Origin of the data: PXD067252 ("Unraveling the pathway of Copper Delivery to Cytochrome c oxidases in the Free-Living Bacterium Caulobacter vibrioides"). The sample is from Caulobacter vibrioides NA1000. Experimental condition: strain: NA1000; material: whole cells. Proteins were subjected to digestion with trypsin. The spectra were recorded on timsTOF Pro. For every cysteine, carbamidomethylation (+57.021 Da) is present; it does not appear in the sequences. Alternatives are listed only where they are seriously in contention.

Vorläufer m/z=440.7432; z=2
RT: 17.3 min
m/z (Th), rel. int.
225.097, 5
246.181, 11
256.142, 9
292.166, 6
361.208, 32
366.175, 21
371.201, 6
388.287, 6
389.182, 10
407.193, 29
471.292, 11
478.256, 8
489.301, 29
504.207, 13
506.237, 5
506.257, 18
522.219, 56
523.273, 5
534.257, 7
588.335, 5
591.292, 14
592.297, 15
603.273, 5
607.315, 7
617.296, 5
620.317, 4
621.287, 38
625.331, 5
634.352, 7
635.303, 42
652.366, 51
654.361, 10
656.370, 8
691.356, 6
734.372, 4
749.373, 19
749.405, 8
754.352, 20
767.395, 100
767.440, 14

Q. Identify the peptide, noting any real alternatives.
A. IDYKDVK 99%

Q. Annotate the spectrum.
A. y2 at 246.18, int(YK) at 292.17, y3 at 361.21, int(DYK) at 407.19, y4-18 at 471.29, y4 at 489.30, int(YKDV) at 506.26, int(DYKD) at 522.22, b5-18 at 617.30, y5-18 at 634.35, b5 at 635.30, y5 at 652.37, b6 at 734.37, y6 at 767.40

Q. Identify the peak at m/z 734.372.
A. The ion b6 accounts for m/z 734.372: the first 6 residues (IDYKDV), charge 1+.

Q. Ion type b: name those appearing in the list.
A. b5 and b6.

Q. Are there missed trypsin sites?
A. Missed cleavages: 1; C-terminal to K4.